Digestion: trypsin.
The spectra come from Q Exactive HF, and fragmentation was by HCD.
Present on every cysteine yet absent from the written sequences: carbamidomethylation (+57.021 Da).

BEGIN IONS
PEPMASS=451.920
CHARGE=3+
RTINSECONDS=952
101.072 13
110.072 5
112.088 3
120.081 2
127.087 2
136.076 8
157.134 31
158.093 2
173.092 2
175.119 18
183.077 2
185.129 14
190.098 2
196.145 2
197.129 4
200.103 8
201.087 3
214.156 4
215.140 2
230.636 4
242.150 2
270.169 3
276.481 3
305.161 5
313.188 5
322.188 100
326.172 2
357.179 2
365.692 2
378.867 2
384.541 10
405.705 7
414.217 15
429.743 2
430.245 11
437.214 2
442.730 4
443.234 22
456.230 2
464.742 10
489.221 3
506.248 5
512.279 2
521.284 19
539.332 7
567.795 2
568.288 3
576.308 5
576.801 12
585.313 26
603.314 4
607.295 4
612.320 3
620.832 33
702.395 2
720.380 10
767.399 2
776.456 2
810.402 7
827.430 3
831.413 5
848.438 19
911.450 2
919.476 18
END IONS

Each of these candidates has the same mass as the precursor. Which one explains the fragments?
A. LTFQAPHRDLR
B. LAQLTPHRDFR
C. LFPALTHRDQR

B, peptide LAQLTPHRDFR. Count of matched b and y ions: 3 for A, 12 for B and 2 for C.

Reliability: 99%
Fragment assignments: 175.119: y1 +R | 322.188: y2 +F | 437.214: y3 +D | 365.692: y5++ +HR | 827.430: y6 +P | 414.217: y6++ | 464.742: y7++ +T | 521.284: y8++ +L | 585.313: y9++ +Q | 620.832: y10++ +A | 185.129: b2 +LA | 313.188: b3 +Q | 158.093: y1-NH3 | 305.161: y2-NH3 | 357.179: y5-NH3++ | 810.402: y6-NH3 | 405.705: y6-NH3++ | 911.450: y7-NH3 | 456.230: y7-NH3++ | 512.279: y8-H2O++ | 576.308: y9-H2O++ | 576.801: y9-NH3++ | 612.320: y10-NH3++ | 157.134: a2 | 197.129: LT-H2O internal | 200.103: AQ internal | 214.156: QL-CO internal | 215.140: LT internal | 242.150: QL internal | 506.248: PHRD internal | 101.072: imm(Q) | 110.072: imm(H) | 112.088: imm(R-NH3) | 120.081: imm(F)